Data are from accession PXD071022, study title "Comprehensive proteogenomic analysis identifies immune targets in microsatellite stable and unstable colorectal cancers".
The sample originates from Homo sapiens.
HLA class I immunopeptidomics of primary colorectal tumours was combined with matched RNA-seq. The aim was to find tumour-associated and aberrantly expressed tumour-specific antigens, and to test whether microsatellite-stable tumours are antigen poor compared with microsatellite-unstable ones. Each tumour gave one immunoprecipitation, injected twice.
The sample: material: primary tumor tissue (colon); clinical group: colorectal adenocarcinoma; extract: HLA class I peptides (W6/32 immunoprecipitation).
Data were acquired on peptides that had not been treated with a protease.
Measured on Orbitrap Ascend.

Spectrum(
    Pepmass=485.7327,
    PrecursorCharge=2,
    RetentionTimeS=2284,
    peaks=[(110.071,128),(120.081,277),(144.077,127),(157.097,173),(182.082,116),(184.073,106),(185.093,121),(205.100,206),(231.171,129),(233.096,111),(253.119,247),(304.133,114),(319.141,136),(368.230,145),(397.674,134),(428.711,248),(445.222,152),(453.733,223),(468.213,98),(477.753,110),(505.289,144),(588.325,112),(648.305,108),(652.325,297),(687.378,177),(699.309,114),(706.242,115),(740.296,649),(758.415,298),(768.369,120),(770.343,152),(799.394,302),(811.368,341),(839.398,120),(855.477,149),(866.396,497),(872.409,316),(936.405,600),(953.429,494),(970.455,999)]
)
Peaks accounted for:
* 231.171 = y2 +VL
* 368.230 = y3 +H
* 505.289 = y4 +H
* 652.325 = y5 +M(ox)
* 799.394 = y6 +F
* 428.711 = y7 2+ +G
* 319.141 = b3 +NGF
* 740.296 = b6 +M(ox)HH
* 588.325 = y5-CH4SO
* 144.077 = a2
* 453.733 = p-CH4SO 2+
* 970.455 = p
* 110.071 = immonium H
* 120.081 = immonium F
Possible sequences: {"NGFM(ox)HHVL": "99%"}
Modifications: oxidation on M4 | Chemical formula: C43H63N13O11S | Mass error: +1.8 ppm | Intensity explained: 43% | Cleavages seen: 6 of 7 | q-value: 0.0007 | Observed mass: 969.451 Da
Likely co-fragmented peptide: DPAQRAEAL/2 at m/z 485.75, with y6 687.378, y7 758.415, b7 768.369, b8 839.398